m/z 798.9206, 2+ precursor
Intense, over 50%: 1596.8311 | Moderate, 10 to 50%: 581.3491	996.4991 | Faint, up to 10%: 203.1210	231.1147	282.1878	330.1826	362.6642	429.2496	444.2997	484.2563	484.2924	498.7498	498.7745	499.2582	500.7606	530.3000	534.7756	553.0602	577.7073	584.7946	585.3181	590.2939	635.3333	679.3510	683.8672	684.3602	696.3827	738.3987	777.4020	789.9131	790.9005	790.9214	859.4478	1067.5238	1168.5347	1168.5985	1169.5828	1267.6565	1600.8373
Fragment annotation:
| m/z | ion |
|---|---|
| 444.2997 | y4 |
| 581.3491 | y5 |
| 696.3827 | y6 |
| 859.4478 | y7 |
| 996.4991 | y8 |
| 498.7498 | y8(2+) |
| 1067.5238 | y9 |
| 1168.5985 | y10 |
| 584.7946 | y10(2+) |
| 1267.6565 | y11 |
| 683.8672 | y12(2+) |
| 231.1147 | b2 |
| 330.1826 | b3 |
| 429.2496 | b4 |
| 530.3000 | b5 |
| 738.3987 | b7 |
| 679.3510 | y6-NH3 |
| 203.1210 | a2 |
| 789.9131 | precursor-H2O(2+) |
| 1596.8311 | precursor |
First choice: VMVVTAHYDHLGVR (99%)
Calculated monoisotopic mass: 1595.8242 Da
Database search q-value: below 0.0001
Species: Caulobacter vibrioides
Precursor neutral mass: 1595.827 Da
Order not shown by the fragments: V1-M2, L11-R14

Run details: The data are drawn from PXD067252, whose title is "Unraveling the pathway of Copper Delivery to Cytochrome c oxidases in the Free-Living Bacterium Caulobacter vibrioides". Sample from Caulobacter vibrioides NA1000. Experimental condition: strain: NA1000; material: whole cells. The sample was digested using trypsin. Mass spectrometer: timsTOF Pro.